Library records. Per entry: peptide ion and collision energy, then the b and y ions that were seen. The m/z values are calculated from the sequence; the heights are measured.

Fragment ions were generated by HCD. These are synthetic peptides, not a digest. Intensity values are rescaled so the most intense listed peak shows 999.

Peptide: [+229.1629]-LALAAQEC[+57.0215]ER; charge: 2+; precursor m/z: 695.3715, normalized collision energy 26
mass=175.119, I=599, label=y(1)
mass=304.162, I=60, label=y(2)
mass=343.254, I=939, label=b(1)
mass=414.291, I=709, label=b(2)
mass=464.192, I=370, label=y(3)
mass=527.375, I=599, label=b(3)
mass=593.235, I=80, label=y(4)
mass=598.413, I=549, label=b(4)
mass=669.450, I=380, label=b(5)
mass=721.293, I=130, label=y(5)
mass=792.331, I=360, label=y(6)
mass=797.508, I=280, label=b(6)
mass=863.368, I=569, label=y(7)
mass=926.551, I=480, label=b(7)
mass=976.452, I=500, label=y(8)
mass=1047.489, I=999, label=y(9)
mass=1086.582, I=100, label=b(8)
mass=1215.624, I=290, label=b(9)

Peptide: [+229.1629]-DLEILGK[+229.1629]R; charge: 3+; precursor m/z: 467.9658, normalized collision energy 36
mass=175.119, I=330, label=y(1)
mass=266.692, I=10, label=y(2)++
mass=295.203, I=60, label=y(3)++
mass=345.197, I=270, label=b(1)
mass=351.745, I=60, label=y(4)++
mass=408.287, I=579, label=y(5)++
mass=458.281, I=250, label=b(2)
mass=472.808, I=50, label=y(6)++
mass=529.350, I=649, label=y(7)++
mass=587.324, I=999, label=b(3)
mass=589.398, I=40, label=y(3)
mass=614.389, I=290, label=b(7)++
mass=700.408, I=430, label=b(4)
mass=702.482, I=30, label=y(4)
mass=813.492, I=70, label=b(5)
mass=815.566, I=30, label=y(5)
mass=870.513, I=40, label=b(6)
mass=944.609, I=20, label=y(6)

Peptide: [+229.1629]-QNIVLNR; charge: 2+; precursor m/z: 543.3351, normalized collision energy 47
mass=175.119, I=909, label=y(1)
mass=289.162, I=110, label=y(2)
mass=358.229, I=350, label=b(1)
mass=402.246, I=160, label=y(3)
mass=472.272, I=999, label=b(2)
mass=501.314, I=130, label=y(4)
mass=585.356, I=719, label=b(3)
mass=614.398, I=100, label=y(5)
mass=684.424, I=340, label=b(4)
mass=728.441, I=150, label=y(6)
mass=797.508, I=50, label=b(5)

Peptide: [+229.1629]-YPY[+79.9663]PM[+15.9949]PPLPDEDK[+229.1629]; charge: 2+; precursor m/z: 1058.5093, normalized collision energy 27
mass=376.276, I=230, label=y(1)
mass=393.234, I=999, label=b(1)
mass=491.303, I=40, label=y(2)
mass=570.311, I=40, label=y(8)++
mass=620.345, I=120, label=y(3)
mass=692.355, I=90, label=y(10)++
mass=733.316, I=130, label=b(3)
mass=832.425, I=200, label=y(5)
mass=862.396, I=380, label=y(12)++
mass=977.404, I=70, label=b(5)
mass=1042.562, I=30, label=y(7)
mass=1139.615, I=190, label=y(8)
mass=1284.594, I=70, label=b(8)
mass=1383.703, I=90, label=y(10)
mass=1496.673, I=30, label=b(10)
mass=1723.785, I=200, label=y(12)
mass=1740.743, I=40, label=b(12)

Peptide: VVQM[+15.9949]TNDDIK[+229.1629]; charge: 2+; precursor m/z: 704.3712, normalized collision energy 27
mass=199.144, I=110, label=b(2)
mass=327.203, I=330, label=b(3)
mass=376.276, I=999, label=y(1)
mass=474.238, I=120, label=b(4)
mass=489.360, I=400, label=y(2)
mass=541.273, I=200, label=y(7)++
mass=575.286, I=130, label=b(5)
mass=604.387, I=270, label=y(3)
mass=605.303, I=889, label=y(8)++
mass=719.414, I=220, label=y(4)
mass=833.457, I=410, label=y(5)
mass=934.504, I=400, label=y(6)
mass=1081.540, I=320, label=y(7)

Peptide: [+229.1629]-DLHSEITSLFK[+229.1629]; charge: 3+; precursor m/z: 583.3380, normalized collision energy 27
mass=262.176, I=10, label=y(2)++
mass=298.174, I=50, label=b(3)++
mass=318.718, I=20, label=y(3)++
mass=341.690, I=90, label=b(4)++
mass=345.197, I=40, label=b(1)
mass=376.276, I=300, label=y(1)
mass=406.211, I=759, label=b(5)++
mass=412.758, I=20, label=y(5)++
mass=458.281, I=20, label=b(2)
mass=462.753, I=629, label=b(6)++
mass=513.277, I=430, label=b(7)++
mass=523.344, I=999, label=y(2)
mass=556.793, I=320, label=b(8)++
mass=595.340, I=100, label=b(3)
mass=613.335, I=110, label=b(9)++
mass=636.428, I=250, label=y(3)
mass=682.372, I=20, label=b(4)
mass=686.869, I=40, label=b(10)++
mass=702.408, I=20, label=y(10)++
mass=723.460, I=360, label=y(4)
mass=811.415, I=60, label=b(5)
mass=824.508, I=310, label=y(5)
mass=924.499, I=40, label=b(6)
mass=937.592, I=50, label=y(6)
mass=1025.547, I=10, label=b(7)

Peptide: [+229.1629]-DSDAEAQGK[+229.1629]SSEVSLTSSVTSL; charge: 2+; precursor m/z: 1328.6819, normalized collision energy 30
mass=345.197, I=535, label=b(1)
mass=547.256, I=999, label=b(3)
mass=747.336, I=357, label=b(5)
mass=818.373, I=190, label=b(6)
mass=832.412, I=452, label=b(12)++
mass=881.947, I=345, label=b(13)++
mass=925.463, I=440, label=b(14)++
mass=946.432, I=250, label=b(7)
mass=982.005, I=500, label=b(15)++
mass=1032.528, I=511, label=b(16)++
mass=1076.045, I=262, label=b(17)++
mass=1119.561, I=714, label=b(18)++
mass=1156.587, I=202, label=y(21)++
mass=1169.095, I=654, label=b(19)++
mass=1219.619, I=476, label=b(20)++
mass=1263.135, I=202, label=b(21)++
mass=1360.711, I=131, label=b(9)

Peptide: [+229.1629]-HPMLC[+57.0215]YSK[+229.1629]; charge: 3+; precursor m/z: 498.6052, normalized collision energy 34
mass=184.118, I=20, label=b(1)++
mass=232.645, I=140, label=b(2)++
mass=298.165, I=360, label=b(3)++
mass=313.689, I=30, label=y(3)++
mass=354.707, I=330, label=b(4)++
mass=367.229, I=999, label=b(1)
mass=376.276, I=420, label=y(1)
mass=393.704, I=50, label=y(4)++
mass=434.722, I=230, label=b(5)++
mass=463.308, I=939, label=y(2)
mass=564.293, I=80, label=y(7)++
mass=595.322, I=430, label=b(3)
mass=626.371, I=789, label=y(3)
mass=708.406, I=290, label=b(4)
mass=786.402, I=450, label=y(4)
mass=868.437, I=60, label=b(5)
mass=899.486, I=140, label=y(5)